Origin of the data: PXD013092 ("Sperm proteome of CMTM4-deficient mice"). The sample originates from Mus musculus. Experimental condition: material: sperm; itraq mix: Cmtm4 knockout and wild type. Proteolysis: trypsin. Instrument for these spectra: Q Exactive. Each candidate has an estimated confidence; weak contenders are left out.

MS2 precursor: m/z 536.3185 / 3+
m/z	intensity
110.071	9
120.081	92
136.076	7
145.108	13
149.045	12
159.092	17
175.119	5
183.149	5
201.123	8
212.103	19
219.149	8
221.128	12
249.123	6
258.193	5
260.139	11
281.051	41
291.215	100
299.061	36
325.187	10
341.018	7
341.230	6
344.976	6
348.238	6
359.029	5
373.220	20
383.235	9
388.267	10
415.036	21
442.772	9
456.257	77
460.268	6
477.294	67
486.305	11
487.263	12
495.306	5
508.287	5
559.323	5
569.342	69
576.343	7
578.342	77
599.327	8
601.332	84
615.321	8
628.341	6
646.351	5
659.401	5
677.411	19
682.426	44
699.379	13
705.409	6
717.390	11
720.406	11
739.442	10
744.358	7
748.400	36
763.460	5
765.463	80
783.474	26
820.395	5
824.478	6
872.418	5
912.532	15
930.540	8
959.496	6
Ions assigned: y1+ +K[iTRAQ4plex] = 291.215, y2+ +W = 477.294, y3+ +T = 578.342, y4+ +V = 677.411, y5+ +F = 824.478, b2+ +[iTRAQ4plex]-PV = 341.230, b3+ +D = 456.257, b4+ +I = 569.342, b5+ +L = 682.426, b6+ +T = 783.474, b7+ +F = 930.540, y2-NH3+ = 460.268, y4-H2O+ = 659.401, b6-H2O+ = 765.463, b7-H2O+ = 912.532, internal VT = 201.123, internal TF-CO = 221.128, internal TF = 249.123, imm(F) = 120.081, imm(W) = 159.092, tag ion = 145.108
What it could be:
#1 [iTRAQ4plex]-PVDILTFVTWK[iTRAQ4plex] (confidence 99%)
Calculated mass: 1605.9374 Da | Mass error: -2.3 ppm | Backbone bonds with an ion: 9 of 10 | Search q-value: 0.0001 | Source protein: L-lactate dehydrogenase (Ldhal6b, Q8BVP2) | Organism: Mus musculus | Observed mass: 1605.934 Da